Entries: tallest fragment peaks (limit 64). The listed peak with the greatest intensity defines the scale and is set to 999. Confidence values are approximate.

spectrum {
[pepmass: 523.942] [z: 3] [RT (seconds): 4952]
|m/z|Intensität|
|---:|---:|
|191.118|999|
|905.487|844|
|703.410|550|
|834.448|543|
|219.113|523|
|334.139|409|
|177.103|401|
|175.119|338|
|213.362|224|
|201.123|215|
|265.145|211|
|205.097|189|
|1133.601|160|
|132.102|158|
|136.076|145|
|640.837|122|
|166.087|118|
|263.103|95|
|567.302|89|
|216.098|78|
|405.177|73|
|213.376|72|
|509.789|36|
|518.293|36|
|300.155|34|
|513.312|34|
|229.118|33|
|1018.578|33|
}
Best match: FAAFDIAMGKLTER
ID confidence: high, 99%
Could also be: none
Modified residues: none
Theoretical neutral mass: 1568.8021 Da
Bonds covered: 9 of 13
Observed mass: 1568.804 Da
Annotated peaks: y1 +R = 175.119; y4 +LTE = 518.293; y6 +GK = 703.410; y7 +M = 834.448; y8 +A = 905.487; y9 +I = 1018.578; y9++ = 509.789; y10 +D = 1133.601; y10++ = 567.302; y11++ +F = 640.837; b2 +FA = 219.113; a2 = 191.118; int. DI-CO = 201.123; int. DI = 229.118; int. FD = 263.103; int. DIA = 300.155; int. AFD = 334.139; int. AAFD = 405.177

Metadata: The protein sample was treated with trypsin for digestion. Measured on Q Exactive.